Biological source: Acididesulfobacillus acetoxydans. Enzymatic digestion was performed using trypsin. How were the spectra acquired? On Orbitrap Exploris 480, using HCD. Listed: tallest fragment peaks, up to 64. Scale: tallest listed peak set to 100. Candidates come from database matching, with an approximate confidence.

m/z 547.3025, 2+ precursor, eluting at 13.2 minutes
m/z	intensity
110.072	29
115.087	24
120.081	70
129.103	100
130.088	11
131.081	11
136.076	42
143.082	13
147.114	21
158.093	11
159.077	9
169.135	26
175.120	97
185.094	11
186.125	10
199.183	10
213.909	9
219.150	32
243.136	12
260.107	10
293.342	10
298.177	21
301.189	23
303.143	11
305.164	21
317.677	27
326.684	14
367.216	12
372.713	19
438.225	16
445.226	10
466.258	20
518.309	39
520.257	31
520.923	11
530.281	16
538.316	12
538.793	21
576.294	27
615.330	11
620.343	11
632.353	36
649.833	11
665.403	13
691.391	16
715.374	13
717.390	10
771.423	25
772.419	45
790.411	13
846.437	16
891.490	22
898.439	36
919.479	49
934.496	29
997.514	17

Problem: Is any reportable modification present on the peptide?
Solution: None to report.

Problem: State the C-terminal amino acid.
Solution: R = arginine.

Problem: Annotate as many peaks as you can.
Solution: 175.120 is y1 | 120.081 is F immonium | 919.479 is b8 | 772.419 is b7 | 136.076 is Y immonium | 518.309 is y4 | 632.353 is y5 | 934.496 is y7-NH3 | 576.294 is b5 | 771.423 is y6-NH3 | 115.087 is a2 | 891.490 is a8 | 305.164 is y2-NH3 | 538.793 is parent-NH3 2+ | 143.082 is b2 | 158.093 is y1-NH3 | 615.330 is y5-NH3 | 445.226 is b4-NH3

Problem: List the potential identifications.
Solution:
1. AAYRNPVFR (99%)

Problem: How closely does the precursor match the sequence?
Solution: The error is +6.9 ppm relative to the theoretical m/z of 547.2987.

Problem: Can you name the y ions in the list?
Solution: y1, y4 and y5.